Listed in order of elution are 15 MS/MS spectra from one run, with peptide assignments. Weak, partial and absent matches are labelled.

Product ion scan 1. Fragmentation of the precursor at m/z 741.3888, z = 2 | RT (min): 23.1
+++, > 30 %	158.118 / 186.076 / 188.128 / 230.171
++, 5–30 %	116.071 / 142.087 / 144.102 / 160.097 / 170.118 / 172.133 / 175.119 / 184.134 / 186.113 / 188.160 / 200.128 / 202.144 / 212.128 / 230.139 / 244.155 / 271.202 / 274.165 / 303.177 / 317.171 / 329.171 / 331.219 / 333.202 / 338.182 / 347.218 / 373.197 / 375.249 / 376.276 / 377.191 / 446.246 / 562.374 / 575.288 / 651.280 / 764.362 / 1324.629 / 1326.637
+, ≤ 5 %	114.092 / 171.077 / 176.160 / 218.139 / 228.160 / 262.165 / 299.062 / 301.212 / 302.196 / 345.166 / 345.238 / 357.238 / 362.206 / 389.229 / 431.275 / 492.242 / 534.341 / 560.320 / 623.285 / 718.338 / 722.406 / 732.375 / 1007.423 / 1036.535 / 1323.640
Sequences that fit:
#1 [TMT6plex]-TDEANC[Carbamidomethyl]SVK[TMT6plex] (0.90)
Elemental formula: C55[13C]8H106N14[15N]2O22S
Precursor error: +2.2 ppm
Cleavages seen: 7 of 8
Fragment annotation:
y1 376.276
y3 562.374
y4 722.406
y7 1036.535
b1 331.219
b2 446.246
b3 575.288
b7 1007.423
prec-H2O 2+ 732.375
whole tag 230.171

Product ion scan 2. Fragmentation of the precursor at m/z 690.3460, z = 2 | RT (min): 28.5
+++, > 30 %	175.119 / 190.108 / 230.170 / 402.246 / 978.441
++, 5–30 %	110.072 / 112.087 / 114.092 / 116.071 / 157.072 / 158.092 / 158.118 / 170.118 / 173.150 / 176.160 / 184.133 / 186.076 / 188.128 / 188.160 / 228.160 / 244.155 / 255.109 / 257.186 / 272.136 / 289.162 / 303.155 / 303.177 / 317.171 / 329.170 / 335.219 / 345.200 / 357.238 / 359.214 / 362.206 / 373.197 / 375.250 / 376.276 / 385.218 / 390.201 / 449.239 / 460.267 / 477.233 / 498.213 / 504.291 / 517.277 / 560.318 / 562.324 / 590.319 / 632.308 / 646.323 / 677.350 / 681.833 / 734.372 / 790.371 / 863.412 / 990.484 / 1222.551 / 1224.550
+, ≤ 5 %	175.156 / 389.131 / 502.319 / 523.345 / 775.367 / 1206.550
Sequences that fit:
#1 [TMT6plex]-C[Carbamidomethyl]SLSGEDLNR (0.99)
Elemental formula: C52[13C]4H95N16[15N]O21S
Precursor error: +4.4 ppm
Cleavages seen: 9 of 9
Fragment annotation:
y1 175.119
y2 289.162
y3 402.246
y4 517.277
y5 646.323
y7 790.371
y9 990.484
b1 390.201
b2 477.233
b3 590.319
b4 677.350
b5 734.372
b6 863.412
b7 978.441
y1-NH3 158.092
y2-NH3 272.136
y3-NH3 385.218
a1 362.206
a2 449.239
a3 562.324
prec-NH3 2+ 681.833
int(SGED) 389.131
immonium R-NH3 112.087
whole tag 230.170

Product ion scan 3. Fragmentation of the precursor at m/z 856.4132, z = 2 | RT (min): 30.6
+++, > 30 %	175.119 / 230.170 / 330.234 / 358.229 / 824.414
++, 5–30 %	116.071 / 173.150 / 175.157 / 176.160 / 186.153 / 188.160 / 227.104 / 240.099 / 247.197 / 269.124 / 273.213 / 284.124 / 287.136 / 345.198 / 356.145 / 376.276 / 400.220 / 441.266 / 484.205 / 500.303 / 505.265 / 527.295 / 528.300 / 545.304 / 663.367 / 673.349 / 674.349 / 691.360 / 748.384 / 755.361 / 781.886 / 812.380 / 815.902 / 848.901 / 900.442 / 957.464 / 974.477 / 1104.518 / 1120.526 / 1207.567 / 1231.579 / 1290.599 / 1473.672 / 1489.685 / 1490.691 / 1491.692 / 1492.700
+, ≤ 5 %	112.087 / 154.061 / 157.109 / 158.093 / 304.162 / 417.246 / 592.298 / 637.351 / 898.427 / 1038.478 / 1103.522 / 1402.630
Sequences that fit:
#1 [TMT6plex]-QM[Oxidation]SYGPEEQLER (0.99)
Elemental formula: C69[13C]4H115N18[15N]O26S
Precursor error: +1.9 ppm
Cleavages seen: 10 of 11
Fragment annotation:
y1 175.119
y2 304.162
y3 417.246
y4 545.304
y5 674.349
y7 900.442
y8 957.464
y9 1120.526
y10 1207.567
b1 358.229
b2 505.265
b3 592.298
b4 755.361
b5 812.380
b7 1038.478
y1-H2O 157.109
y1-NH3 158.093
y2-NH3 287.136
y3-NH3 400.220
y4-H2O 527.295
y11-CH4SO 1290.599
b2-CH4SO 441.266
b3-CH4SO 528.300
b4-CH4SO 691.360
b5-CH4SO 748.384
b7-CH4SO 974.477
b8-CH4SO 1103.522
b9-CH4SO 1231.579
a1 330.234
prec-CH4SO 2+ 824.414
int(GPE) 284.124
int(PEE) 356.145
int(PEEQ) 484.205
immonium R-NH3 112.087
whole tag 230.170

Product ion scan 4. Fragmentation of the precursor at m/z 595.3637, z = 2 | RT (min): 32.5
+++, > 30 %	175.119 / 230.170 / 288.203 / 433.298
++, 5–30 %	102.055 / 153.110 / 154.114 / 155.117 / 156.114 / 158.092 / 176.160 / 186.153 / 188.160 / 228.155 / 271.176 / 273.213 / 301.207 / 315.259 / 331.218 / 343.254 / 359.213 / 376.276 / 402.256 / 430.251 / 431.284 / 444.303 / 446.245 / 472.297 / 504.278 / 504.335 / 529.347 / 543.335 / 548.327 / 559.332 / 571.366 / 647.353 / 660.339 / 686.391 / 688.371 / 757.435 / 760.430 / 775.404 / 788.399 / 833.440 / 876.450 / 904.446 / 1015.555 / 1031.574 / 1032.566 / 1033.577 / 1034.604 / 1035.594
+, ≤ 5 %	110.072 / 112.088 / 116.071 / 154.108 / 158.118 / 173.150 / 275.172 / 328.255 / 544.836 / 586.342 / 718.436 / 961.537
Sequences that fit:
#1 [TMT6plex]-EVLDAGK[TMT6plex] (0.60)
#2 [TMT6plex]-ELVDAGK[TMT6plex] (0.05)
The order of two neighbouring residues is in doubt.
Fragment annotation for the first candidate:
y1 376.276
y2 433.298
y3 504.335
b1 359.213
b3 571.366
b4 686.391
b5 757.435
a1 331.218
immonium E 102.055
whole tag 230.170

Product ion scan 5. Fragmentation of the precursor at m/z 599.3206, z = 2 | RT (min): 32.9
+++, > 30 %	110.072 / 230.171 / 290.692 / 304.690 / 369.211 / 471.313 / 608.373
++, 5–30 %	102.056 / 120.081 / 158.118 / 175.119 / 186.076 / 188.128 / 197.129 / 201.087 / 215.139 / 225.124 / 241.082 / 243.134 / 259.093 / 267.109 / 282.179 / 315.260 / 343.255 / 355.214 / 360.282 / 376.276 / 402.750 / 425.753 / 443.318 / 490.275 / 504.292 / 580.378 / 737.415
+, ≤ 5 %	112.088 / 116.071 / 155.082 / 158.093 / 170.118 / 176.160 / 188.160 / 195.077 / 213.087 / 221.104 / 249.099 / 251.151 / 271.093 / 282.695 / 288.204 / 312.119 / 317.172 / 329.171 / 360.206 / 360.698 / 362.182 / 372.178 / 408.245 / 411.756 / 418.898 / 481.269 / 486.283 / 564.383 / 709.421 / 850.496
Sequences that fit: no reliable match

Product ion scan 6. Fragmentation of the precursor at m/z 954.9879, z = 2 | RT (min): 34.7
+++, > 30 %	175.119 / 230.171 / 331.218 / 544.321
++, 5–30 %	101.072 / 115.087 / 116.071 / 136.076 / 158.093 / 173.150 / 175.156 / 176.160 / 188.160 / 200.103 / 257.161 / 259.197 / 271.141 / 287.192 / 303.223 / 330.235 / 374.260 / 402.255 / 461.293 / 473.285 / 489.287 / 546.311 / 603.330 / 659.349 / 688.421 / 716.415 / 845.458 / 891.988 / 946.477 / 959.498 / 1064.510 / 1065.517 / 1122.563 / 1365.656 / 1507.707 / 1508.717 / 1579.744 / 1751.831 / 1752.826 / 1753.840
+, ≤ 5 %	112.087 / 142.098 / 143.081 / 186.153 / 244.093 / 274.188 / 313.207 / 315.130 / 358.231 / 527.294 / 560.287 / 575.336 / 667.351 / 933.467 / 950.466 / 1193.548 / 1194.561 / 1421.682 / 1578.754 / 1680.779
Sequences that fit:
#1 [TMT6plex]-TASGGIENYQDAAQVR (0.99)
Elemental formula: C77[13C]4H130N23[15N]O29
Precursor error: +3.8 ppm
Cleavages seen: 14 of 15
Fragment annotation:
y1 175.119
y2 274.188
y4 473.285
y5 544.321
y6 659.349
y8 950.466
y9 1064.510
y10 1193.548
y15 1578.754
b1 331.218
b2 402.255
b3 489.287
b4 546.311
b5 603.330
b6 716.415
b7 845.458
b8 959.498
b9 1122.563
b11 1365.656
y1-NH3 158.093
y2-NH3 257.161
y5-NH3 527.294
a1 303.223
a2 374.260
a3 461.293
a5 575.336
a6 688.421
prec-NH3 2+ 946.477
int(AA-CO) 115.087
int(AA) 143.081
int(AQ) 200.103
int(EN) 244.093
int(AAQ) 271.141
int(QDA) 315.130
immonium Q 101.072
immonium R-NH3 112.087
immonium Y 136.076
whole tag 230.171
y10 isotope 1194.561

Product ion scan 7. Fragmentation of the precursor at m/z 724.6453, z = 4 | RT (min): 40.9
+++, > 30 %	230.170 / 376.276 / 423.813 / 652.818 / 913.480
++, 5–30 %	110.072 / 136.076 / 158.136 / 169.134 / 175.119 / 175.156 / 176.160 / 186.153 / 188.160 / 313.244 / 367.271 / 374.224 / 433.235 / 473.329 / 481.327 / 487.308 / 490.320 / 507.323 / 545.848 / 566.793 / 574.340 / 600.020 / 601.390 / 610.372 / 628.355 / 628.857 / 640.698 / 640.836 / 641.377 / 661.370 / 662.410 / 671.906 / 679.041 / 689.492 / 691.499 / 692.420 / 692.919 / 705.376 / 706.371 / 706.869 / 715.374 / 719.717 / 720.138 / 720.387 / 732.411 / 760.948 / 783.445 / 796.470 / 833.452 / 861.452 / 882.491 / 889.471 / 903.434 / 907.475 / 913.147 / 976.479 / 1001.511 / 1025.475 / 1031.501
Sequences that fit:
#1 [TMT6plex]-GSLSSAEDRGDASTLEEDLK[TMT6plex]K[TMT6plex] (0.99)
Elemental formula: C113[13C]12H210N29[15N]3O45
Precursor error: +2.7 ppm
Cleavages seen: 16 of 20
Fragment annotation:
y1 376.276
y2 2+ 367.271
y3 2+ 423.813
y4 2+ 481.327
y5 2+ 545.848
y6 2+ 610.372
y9 2+ 760.948
y10 2+ 796.470
y12 2+ 882.491
y13 3+ 640.698
y14 3+ 679.041
b2 374.224
b3 487.308
b4 574.340
b5 661.370
b6 732.411
b7 861.452
b8 976.479
b9 2+ 566.793
b11 2+ 652.818
b16 2+ 903.434
b18 2+ 1025.475
a7 833.452
prec-H2O 4+ 720.138
prec-NH3 4+ 720.387
whole tag 230.170

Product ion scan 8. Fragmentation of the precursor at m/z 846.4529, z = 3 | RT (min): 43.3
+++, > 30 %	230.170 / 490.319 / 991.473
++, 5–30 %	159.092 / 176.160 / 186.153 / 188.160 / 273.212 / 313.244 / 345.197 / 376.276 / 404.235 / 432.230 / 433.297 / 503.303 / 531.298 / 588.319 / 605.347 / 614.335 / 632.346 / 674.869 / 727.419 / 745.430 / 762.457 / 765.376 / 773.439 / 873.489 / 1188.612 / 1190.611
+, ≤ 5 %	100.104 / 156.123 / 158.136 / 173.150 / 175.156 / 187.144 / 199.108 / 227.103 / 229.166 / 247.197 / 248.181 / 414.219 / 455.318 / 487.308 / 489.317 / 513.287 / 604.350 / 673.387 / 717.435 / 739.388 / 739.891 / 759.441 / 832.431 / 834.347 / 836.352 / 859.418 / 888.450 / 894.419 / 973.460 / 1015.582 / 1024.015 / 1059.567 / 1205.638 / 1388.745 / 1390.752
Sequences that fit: unassigned

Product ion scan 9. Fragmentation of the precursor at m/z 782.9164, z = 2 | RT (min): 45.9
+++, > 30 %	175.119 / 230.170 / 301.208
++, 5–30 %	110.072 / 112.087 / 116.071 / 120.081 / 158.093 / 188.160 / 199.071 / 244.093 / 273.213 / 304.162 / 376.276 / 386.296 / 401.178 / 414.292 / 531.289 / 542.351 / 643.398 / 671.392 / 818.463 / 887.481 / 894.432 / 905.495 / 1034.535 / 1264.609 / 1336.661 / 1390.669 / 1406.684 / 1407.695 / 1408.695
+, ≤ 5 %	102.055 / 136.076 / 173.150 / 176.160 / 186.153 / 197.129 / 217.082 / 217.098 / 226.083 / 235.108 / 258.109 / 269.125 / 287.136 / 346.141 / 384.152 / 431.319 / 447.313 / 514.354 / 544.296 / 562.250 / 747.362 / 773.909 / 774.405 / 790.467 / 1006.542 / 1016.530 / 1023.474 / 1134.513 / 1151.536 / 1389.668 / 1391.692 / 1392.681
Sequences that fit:
#1 [TMT6plex]-ALQEFSELNER (0.99)
Elemental formula: C65[13C]4H110N17[15N]O23
Precursor error: +5.5 ppm
Cleavages seen: 9 of 10
Fragment annotation:
y1 175.119
y2 304.162
y4 531.289
y6 747.362
y7 894.432
y8 1023.474
y9 1151.536
y10 1264.609
b1 301.208
b2 414.292
b3 542.351
b4 671.392
b5 818.463
b6 905.495
b7 1034.535
y1-NH3 158.093
y2-NH3 287.136
y3-NH3 401.178
y9-NH3 1134.513
b6-H2O 887.481
b7-H2O 1016.530
a1 273.213
a2 386.296
a3 514.354
a4 643.398
a5 790.467
a7 1006.542
prec-H2O 2+ 773.909
prec-NH3 2+ 774.405
int(SE-H2O) 199.071
int(SE) 217.082
int(FS-H2O) 217.098
int(NE-H2O) 226.083
int(FS) 235.108
int(NE) 244.093
int(QE) 258.109
immonium E 102.055
immonium R-NH3 112.087
immonium F 120.081
whole tag 230.170

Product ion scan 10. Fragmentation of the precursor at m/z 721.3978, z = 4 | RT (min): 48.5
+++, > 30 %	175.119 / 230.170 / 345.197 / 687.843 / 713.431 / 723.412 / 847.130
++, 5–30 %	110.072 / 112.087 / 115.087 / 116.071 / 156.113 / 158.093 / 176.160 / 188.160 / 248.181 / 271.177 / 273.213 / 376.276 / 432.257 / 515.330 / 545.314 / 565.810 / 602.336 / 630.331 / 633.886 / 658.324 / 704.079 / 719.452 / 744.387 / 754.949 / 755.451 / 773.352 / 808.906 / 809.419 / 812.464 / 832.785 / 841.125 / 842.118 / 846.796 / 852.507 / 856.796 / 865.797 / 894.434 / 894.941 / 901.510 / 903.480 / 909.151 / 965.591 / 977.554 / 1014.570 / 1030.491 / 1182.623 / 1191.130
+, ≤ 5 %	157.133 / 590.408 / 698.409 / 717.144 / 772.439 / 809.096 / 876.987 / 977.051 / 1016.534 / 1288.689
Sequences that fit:
#1 [TMT6plex]-DPSEDK[TMT6plex]EDIEGNLLRPTGVALR (0.99)
Elemental formula: C118[13C]8H210N32[15N]2O42
Precursor error: +2.4 ppm
Cleavages seen: 15 of 21
Fragment annotation:
y1 175.119
y5 515.330
y7 713.431
y12 2+ 633.886
y13 2+ 698.409
y14 2+ 754.949
y15 2+ 812.464
y16 2+ 876.987
y17 3+ 704.079
y21 3+ 846.796
b1 345.197
b4 658.324
b5 773.352
b6 2+ 565.810
b7 2+ 630.331
b8 2+ 687.843
b9 2+ 744.387
b10 2+ 808.906
b12 2+ 894.434
b18 3+ 809.096
b19 3+ 842.118
b20 3+ 865.797
y1-NH3 158.093
y2-NH3 271.177
y8-NH3 852.507
y9-NH3 965.591
prec-NH3 4+ 717.144
int(EDK[TMT6plex]) 602.336
immonium R-NH3 112.087
whole tag 230.170
y14 2+ isotope 755.451
y21 3+ isotope 847.130
b12 2+ isotope 894.941

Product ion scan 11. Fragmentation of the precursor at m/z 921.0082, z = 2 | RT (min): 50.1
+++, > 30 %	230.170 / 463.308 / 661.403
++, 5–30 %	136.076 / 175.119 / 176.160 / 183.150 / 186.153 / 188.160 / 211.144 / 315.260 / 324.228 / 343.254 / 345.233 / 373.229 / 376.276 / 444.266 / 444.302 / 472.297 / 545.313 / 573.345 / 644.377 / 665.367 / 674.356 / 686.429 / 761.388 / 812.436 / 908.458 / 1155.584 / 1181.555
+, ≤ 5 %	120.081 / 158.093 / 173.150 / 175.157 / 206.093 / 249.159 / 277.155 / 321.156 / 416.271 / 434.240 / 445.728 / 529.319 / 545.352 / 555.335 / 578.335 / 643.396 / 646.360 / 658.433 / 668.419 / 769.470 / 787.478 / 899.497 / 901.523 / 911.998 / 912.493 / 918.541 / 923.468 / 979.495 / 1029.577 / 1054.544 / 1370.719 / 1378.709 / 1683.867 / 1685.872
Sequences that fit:
#1 [TMT6plex]-LETLTNQFSDSK[TMT6plex] (0.99)
Elemental formula: C75[13C]8H135N17[15N]2O27
Precursor error: +1.9 ppm
Cleavages seen: 11 of 11
Fragment annotation:
y1 376.276
y2 463.308
y3 578.335
y4 665.367
y5 812.436
y7 1054.544
y8 1155.584
b1 343.254
b2 472.297
b3 573.345
b4 686.429
b5 787.478
b6 901.523
b7 1029.577
b10 1378.709
y6-NH3 923.468
b3-H2O 555.335
b4-H2O 668.419
b5-H2O 769.470
a1 315.260
a2 444.302
a3 545.352
a4 658.433
prec-H2O 2+ 911.998
prec-NH3 2+ 912.493
immonium F 120.081
whole tag 230.170

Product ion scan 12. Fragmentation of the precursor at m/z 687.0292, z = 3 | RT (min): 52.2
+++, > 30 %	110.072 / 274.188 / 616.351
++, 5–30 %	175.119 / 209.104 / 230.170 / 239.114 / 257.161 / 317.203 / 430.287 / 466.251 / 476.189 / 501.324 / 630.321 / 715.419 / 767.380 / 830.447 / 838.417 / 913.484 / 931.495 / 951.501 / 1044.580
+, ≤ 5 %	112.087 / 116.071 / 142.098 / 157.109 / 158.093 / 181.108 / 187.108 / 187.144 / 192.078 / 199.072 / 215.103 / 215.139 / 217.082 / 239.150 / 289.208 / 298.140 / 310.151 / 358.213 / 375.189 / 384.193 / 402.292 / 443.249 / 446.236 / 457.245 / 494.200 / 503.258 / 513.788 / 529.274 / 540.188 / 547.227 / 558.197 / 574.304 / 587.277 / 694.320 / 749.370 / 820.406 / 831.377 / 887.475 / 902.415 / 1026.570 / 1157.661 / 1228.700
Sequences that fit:
#1 [TMT6plex]-SLADVDTILAHTM[Oxidation]GDVR (0.99)
Elemental formula: C84[13C]4H148N23[15N]O30S
Precursor error: +1.9 ppm
Cleavages seen: 14 of 16
Fragment annotation:
y1 175.119
y2 274.188
y4 446.236
y6 694.320
y7 831.377
y8 902.415
b1 317.203
b2 430.287
b3 501.324
b4 616.351
b5 715.419
b6 830.447
b7 931.495
b8 1044.580
b9 1157.661
b10 1228.700
y1-H2O 157.109
y1-NH3 158.093
y2-NH3 257.161
y5-CH4SO 529.274
y6-CH4SO 630.321
y7-CH4SO 767.380
y8-CH4SO 838.417
y9-CH4SO 951.501
b7-H2O 913.484
b8-H2O 1026.570
a1 289.208
a2 402.292
int(AH-CO) 181.108
int(DV-CO) 187.108
int(TI-CO) 187.144
int(DT-H2O) 199.072
int(AH) 209.104
int(DV) 215.103
int(TI) 215.139
int(DT) 217.082
int(HT) 239.114
int(AHT) 310.151
int(DTIL) 443.249
immonium H 110.072
immonium R-NH3 112.087
whole tag 230.170

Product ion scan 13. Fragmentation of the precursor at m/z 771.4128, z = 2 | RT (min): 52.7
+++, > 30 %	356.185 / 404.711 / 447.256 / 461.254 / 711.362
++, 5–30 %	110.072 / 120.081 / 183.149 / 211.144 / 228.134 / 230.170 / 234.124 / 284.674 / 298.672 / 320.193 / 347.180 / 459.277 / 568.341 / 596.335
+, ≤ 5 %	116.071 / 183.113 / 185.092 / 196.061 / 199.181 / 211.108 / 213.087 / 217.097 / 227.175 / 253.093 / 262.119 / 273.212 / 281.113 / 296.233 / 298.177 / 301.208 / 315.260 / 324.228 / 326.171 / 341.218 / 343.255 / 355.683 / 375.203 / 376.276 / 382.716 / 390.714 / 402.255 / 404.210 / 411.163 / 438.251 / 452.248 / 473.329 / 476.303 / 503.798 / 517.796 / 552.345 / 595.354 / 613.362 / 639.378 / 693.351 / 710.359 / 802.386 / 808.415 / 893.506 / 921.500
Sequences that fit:
#1 [TMT6plex]-ATGHDPIILNFD (0.99)
Elemental formula: C67[13C]4H109N16[15N]O21
Precursor error: +1.4 ppm
Cleavages seen: 9 of 11
Fragment annotation:
y2 281.113
b1 301.208
b2 402.255
b3 459.277
b4 596.335
b5 711.362
b6 808.415
b6 2+ 404.711
b7 921.500
b7 2+ 461.254
b8 2+ 517.796
b5-H2O 693.351
b7-H2O 2+ 452.248
a1 273.212
a4 568.341
a7 893.506
int(PII) 324.228
int(DPI) 326.171
int(ILN) 341.218
int(LNF) 375.203
int(TGHD) 411.163
immonium H 110.072
immonium F 120.081
whole tag 230.170

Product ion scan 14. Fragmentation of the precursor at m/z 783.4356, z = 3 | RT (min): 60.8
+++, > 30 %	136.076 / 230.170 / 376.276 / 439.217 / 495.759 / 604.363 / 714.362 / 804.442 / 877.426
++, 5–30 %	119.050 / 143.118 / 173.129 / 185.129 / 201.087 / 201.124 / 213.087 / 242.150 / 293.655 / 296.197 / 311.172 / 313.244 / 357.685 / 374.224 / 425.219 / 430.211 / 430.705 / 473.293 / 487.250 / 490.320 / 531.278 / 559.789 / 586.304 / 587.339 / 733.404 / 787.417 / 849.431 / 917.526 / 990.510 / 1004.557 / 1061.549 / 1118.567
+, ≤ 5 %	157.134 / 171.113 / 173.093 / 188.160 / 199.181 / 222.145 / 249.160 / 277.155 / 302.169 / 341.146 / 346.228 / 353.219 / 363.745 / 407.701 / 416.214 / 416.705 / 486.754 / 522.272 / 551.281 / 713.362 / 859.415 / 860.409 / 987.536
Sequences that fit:
#1 [TMT6plex]-GSPDQYLAGLLSLAENNK[TMT6plex] (0.99)
Elemental formula: C98[13C]8H172N24[15N]2O33
Precursor error: +2.6 ppm
Cleavages seen: 14 of 17
Fragment annotation:
y1 376.276
y2 490.320
y3 604.363
y4 733.404
y5 804.442
y6 917.526
y7 1004.557
b2 374.224
b4 586.304
b5 714.362
b6 877.426
b7 990.510
b8 1061.549
b9 1118.567
y2-NH3 473.293
y3-NH3 587.339
y5-NH3 787.417
y7-NH3 987.536
b6-H2O 859.415
a2 346.228
a6 849.431
int(GL-CO) 143.118
int(LA-CO) 157.134
int(GL) 171.113
int(AE-CO) 173.093
int(LS-CO) 173.129
int(LA) 185.129
int(AE) 201.087
int(LS) 201.124
int(PD) 213.087
int(LAG) 242.150
int(YL-CO) 249.160
int(YL) 277.155
int(PDQ) 341.146
immonium Y 136.076
whole tag 230.170

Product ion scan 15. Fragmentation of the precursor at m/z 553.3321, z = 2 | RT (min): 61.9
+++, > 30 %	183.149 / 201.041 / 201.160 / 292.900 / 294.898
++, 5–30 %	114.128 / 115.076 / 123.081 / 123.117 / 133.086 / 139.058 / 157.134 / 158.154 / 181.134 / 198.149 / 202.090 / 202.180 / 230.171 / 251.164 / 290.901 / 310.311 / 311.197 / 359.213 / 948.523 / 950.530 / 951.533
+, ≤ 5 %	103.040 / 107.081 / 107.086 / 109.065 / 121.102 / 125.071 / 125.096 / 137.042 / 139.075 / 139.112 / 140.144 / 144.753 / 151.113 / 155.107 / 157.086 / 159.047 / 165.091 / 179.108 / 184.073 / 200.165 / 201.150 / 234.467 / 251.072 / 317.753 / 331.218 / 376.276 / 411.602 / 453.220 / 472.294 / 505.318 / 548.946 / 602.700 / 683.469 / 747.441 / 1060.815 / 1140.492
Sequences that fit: unidentified

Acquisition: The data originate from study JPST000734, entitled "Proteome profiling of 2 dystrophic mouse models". The biological source of the sample is Mus musculus. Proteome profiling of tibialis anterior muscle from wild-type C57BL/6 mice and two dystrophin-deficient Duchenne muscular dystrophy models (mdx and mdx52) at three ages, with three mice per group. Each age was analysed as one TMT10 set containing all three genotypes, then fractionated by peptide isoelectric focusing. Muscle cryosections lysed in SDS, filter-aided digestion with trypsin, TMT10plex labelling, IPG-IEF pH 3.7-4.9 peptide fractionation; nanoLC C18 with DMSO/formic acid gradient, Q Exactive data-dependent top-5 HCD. Protease: trypsin. Fragmentation: HCD; instrument: Q Exactive.